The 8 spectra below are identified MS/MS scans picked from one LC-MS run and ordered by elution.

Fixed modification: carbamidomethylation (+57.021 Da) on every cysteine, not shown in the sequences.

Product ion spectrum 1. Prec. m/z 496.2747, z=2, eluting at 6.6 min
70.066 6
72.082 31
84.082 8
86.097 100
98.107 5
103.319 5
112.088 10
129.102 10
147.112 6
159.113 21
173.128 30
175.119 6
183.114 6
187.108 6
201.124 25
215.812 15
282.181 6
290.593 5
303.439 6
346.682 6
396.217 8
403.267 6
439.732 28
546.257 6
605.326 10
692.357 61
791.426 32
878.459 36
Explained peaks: [(72.08, "Imm-V"), (84.08, "Imm-K-NH3"), (86.10, "Imm-L/I"), (129.10, "y1-H2O"), (147.11, "y1"), (159.11, "SV-CO internal"), (173.13, "a2"), (183.11, "b2-H2O"), (187.11, "SV internal"), (201.12, "b2"), (282.18, "b3-H2O"), (346.68, "y6^2"), (396.22, "y7^2"), (403.27, "y3"), (439.73, "y8^2"), (605.33, "y5"), (692.36, "y6"), (791.43, "y7"), (878.46, "y8")]
Top hit: ISVSSDKQK
Confidence in the match: very high
Alternative assignments: none

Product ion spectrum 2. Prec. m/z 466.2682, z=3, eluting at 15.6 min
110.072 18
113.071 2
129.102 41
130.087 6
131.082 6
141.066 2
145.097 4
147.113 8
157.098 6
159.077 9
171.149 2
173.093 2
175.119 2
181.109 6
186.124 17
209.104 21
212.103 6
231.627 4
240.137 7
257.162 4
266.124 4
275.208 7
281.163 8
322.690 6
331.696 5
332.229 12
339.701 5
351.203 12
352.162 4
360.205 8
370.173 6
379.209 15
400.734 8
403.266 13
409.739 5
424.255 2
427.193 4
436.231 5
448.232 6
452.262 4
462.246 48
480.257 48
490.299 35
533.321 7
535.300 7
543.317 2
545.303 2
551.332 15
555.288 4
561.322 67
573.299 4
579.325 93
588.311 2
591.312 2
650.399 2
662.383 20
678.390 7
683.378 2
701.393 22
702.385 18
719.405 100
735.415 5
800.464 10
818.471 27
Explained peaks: [(110.07, "Imm-H"), (129.10, "y1-H2O"), (130.09, "y1-NH3"), (131.08, "GT-CO internal"), (141.07, "GT-H2O internal"), (145.10, "TA-CO internal"), (147.11, "y1"), (157.10, "VG internal"), (159.08, "GT internal"), (173.09, "TA internal"), (181.11, "a2"), (186.12, "GK internal"), (209.10, "b2"), (231.63, "b5-H2O^2"), (257.16, "AGK internal"), (266.12, "b3"), (275.21, "y2"), (281.16, "b6-H2O^2"), (322.69, "y7-H2O^2"), (331.70, "y7^2"), (332.23, "y3"), (339.70, "b7^2"), (351.20, "y8-H2O^2"), (360.21, "y8^2"), (379.21, "b4"), (400.73, "y9-H2O^2"), (403.27, "y4"), (409.74, "y9^2"), (452.26, "a5"), (462.25, "b5-H2O"), (480.26, "b5"), (490.30, "y5"), (551.33, "a6"), (579.33, "b6"), (650.40, "a7"), (662.38, "y7"), (678.39, "b7"), (701.39, "y8-H2O"), (702.39, "y8-NH3"), (719.41, "y8"), (735.42, "b8"), (800.46, "y9-H2O"), (818.47, "y9")]
Top hit: HAGLTVVGTASAGKK
Confidence in the match: very high
Alternative assignments: none

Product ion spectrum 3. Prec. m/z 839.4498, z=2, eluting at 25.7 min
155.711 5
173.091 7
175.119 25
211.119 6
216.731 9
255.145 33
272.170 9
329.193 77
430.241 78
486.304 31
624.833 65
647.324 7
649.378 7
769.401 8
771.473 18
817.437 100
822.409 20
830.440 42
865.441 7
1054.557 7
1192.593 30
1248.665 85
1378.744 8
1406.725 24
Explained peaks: [(173.09, "b2"), (175.12, "y1"), (255.15, "y2-NH3"), (272.17, "y2"), (329.19, "ATR internal"), (430.24, "b4"), (486.30, "y4"), (624.83, "y12^2"), (647.32, "b13^2"), (830.44, "precursor-H2O^2"), (865.44, "b9"), (1054.56, "y10"), (1192.59, "b12"), (1248.67, "y12"), (1406.73, "b14")]
Top hit: TATRPPGPSPTETLPR
Confidence in the match: very high
Alternative assignments: none

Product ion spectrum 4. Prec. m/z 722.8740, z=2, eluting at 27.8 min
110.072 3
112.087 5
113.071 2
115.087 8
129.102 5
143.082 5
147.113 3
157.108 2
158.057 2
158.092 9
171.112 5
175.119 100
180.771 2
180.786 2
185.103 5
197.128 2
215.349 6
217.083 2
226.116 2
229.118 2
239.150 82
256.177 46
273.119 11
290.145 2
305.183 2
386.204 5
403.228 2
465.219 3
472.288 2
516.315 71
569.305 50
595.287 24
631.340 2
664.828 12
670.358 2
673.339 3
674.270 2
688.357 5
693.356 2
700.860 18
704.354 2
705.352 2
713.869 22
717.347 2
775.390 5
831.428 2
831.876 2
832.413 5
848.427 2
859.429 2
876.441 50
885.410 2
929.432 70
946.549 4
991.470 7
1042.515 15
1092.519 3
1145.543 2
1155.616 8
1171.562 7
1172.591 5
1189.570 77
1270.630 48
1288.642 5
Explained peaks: [(112.09, "Imm-R-NH3"), (157.11, "y1-H2O"), (158.09, "y1-NH3"), (175.12, "y1"), (217.08, "TD internal"), (229.12, "DL internal"), (239.15, "b2-NH3"), (256.18, "b2"), (273.12, "y2-NH3"), (290.15, "y2"), (386.20, "y3-NH3"), (403.23, "y3"), (465.22, "b9^2"), (516.32, "y4"), (569.31, "b5"), (595.29, "y11^2"), (631.34, "y5"), (664.83, "y12-NH3^2"), (670.36, "b6"), (673.34, "y12^2"), (688.36, "y6"), (713.87, "precursor-H2O^2"), (775.39, "y7"), (876.44, "y8"), (929.43, "b9"), (991.47, "y9"), (1042.52, "b10"), (1092.52, "y10"), (1171.56, "y11-H2O"), (1189.57, "y11"), (1270.63, "b12")]
Top hit: VRPTDTSGDLLDR
Confidence in the match: very high
Alternative assignments: none

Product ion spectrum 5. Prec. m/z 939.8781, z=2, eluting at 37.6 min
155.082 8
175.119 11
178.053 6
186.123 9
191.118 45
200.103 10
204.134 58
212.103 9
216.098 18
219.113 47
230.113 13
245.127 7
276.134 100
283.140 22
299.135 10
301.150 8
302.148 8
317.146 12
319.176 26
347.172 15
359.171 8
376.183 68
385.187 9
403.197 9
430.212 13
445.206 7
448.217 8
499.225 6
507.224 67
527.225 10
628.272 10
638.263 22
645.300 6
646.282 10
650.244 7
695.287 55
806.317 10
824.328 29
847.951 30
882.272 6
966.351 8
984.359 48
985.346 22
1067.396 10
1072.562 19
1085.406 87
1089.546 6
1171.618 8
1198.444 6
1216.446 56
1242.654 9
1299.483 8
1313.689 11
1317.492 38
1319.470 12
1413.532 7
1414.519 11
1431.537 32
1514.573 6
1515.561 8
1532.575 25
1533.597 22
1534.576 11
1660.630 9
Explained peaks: [(186.12, "y2-H2O"), (191.12, "a2"), (200.10, "AGA internal"), (204.13, "y2"), (212.10, "GAT-H2O internal"), (216.10, "TN internal"), (219.11, "b2"), (230.11, "GAT internal"), (276.13, "b3"), (299.14, "TNT-H2O internal"), (301.15, "y3-H2O"), (317.15, "TNT internal"), (319.18, "a4"), (347.17, "b4"), (376.18, "y4"), (430.21, "b5-H2O"), (448.22, "b5"), (507.22, "y5"), (638.26, "y6"), (645.30, "b7-H2O"), (646.28, "b7-NH3"), (650.24, "y12-H2O^2"), (695.29, "y7"), (806.32, "y8-H2O"), (824.33, "y8"), (966.35, "y9-H2O"), (984.36, "y9"), (1067.40, "y10-H2O"), (1085.41, "y10"), (1198.44, "y11-H2O"), (1216.45, "y11"), (1299.48, "y12-H2O"), (1317.49, "y12"), (1413.53, "y13-H2O"), (1414.52, "y13-NH3"), (1431.54, "y13"), (1514.57, "y14-H2O"), (1515.56, "y14-NH3"), (1532.58, "y14"), (1660.63, "y16")]
Top hit: FAGATNTMTCEGMMGDGK
Confidence in the match: very high
Alternative assignments: none

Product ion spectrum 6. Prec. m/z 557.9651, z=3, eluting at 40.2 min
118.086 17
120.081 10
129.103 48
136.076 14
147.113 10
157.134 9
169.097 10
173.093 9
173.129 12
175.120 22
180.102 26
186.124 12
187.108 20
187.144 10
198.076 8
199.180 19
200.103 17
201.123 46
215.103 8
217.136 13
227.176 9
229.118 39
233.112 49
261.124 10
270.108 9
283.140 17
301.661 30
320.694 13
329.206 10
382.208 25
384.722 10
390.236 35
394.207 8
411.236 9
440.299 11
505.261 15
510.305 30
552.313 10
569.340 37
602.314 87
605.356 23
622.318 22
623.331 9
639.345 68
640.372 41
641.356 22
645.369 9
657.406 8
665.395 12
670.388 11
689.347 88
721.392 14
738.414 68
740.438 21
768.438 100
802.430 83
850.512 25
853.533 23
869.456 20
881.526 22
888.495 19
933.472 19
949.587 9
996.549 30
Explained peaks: [(129.10, "y1-H2O"), (147.11, "y1"), (169.10, "PA internal"), (187.11, "y4-NH3^2"), (201.12, "a2"), (229.12, "b2"), (270.11, "PDG internal"), (283.14, "PAN internal"), (301.66, "y6^2"), (382.21, "PANV internal"), (390.24, "y4"), (411.24, "KPAN internal"), (505.26, "y5"), (602.31, "y6"), (622.32, "b6-NH3"), (639.35, "b6"), (689.35, "y7"), (721.39, "b7-NH3"), (738.41, "b7"), (802.43, "y8"), (869.46, "b8"), (933.47, "y9")]
Top hit: DIKPANVMLSPDGSVK as its M+1 isotope
Confidence in the match: high
Alternative assignments: none

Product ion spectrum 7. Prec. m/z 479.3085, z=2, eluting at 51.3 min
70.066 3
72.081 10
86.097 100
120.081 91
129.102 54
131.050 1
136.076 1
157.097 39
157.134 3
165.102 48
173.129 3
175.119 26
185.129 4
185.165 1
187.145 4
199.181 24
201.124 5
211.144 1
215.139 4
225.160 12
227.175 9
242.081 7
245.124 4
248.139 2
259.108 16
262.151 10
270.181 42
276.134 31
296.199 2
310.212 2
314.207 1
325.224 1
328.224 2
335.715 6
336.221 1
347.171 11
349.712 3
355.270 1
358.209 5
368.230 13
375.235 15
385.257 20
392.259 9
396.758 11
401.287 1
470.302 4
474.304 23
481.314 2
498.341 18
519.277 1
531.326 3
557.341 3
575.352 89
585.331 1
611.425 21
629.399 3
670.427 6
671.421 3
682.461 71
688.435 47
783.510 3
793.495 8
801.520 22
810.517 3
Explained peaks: [(72.08, "Imm-V"), (86.10, "Imm-L/I"), (129.10, "a2"), (157.10, "b2"), (173.13, "TV-CO internal"), (175.12, "y1"), (187.15, "LT-CO internal"), (199.18, "LL-CO internal"), (201.12, "TV internal"), (215.14, "LT internal"), (227.18, "LL internal"), (245.12, "y2-NH3"), (262.15, "y2"), (270.18, "b3"), (296.20, "LTV-H2O internal"), (310.21, "LLT-H2O internal"), (314.21, "LTV internal"), (328.22, "LLT internal"), (335.72, "y6-H2O^2"), (358.21, "y3-NH3"), (375.24, "y3"), (392.26, "y7-H2O^2"), (470.30, "precursor-H2O^2"), (474.30, "y4"), (557.34, "y5-H2O"), (575.35, "y5"), (670.43, "y6-H2O"), (688.44, "y6"), (801.52, "y7")]
Top hit: GVLLTVLSR
Confidence in the match: very high
Alternative assignments: none
Probably co-isolated: FQAILPLR/2 at m/z 479.30, with b2 276.13, b3 347.17, y3 385.26, y4 498.34, y5 611.43, y6 682.46, y7 810.52

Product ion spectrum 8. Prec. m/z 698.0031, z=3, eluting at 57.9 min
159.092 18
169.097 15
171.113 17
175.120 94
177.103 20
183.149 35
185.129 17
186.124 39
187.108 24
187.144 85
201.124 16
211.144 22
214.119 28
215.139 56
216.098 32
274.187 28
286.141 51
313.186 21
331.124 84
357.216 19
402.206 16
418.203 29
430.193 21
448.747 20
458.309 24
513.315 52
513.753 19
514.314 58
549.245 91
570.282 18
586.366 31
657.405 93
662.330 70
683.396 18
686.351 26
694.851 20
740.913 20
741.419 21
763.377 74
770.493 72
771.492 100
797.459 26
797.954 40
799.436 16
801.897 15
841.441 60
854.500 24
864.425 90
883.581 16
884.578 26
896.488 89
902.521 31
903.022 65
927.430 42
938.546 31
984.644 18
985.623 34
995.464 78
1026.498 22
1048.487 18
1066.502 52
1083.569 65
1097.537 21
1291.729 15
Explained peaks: [(159.09, "Imm-W"), (171.11, "b2"), (175.12, "y1"), (286.14, "b3"), (418.20, "y3"), (549.25, "y4"), (570.28, "b6"), (662.33, "y5"), (763.38, "y6"), (864.43, "y7"), (927.43, "b9"), (995.46, "y8"), (1026.50, "b10"), (1048.49, "y9-H2O"), (1066.50, "y9"), (1097.54, "b11")]
Top hit: LGDVGQGWNVAMTTLMNER
Confidence in the match: very high
Alternative assignments: none
Probably co-isolated: TNDVAGDGTTTATILAQALVR/3 at m/z 696.70, with b2 216.10, y2 274.19, b3 331.12, b4 430.19, y4 458.31, y5 586.37, y6 657.41, y7 770.49

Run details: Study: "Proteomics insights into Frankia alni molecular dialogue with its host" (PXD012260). Sampled organism(s): Frankia alni ACN14a. Recorded for this sample: strain: ACN14a. Peptides were produced with trypsin as the protease. Acquisition was done on Q Exactive.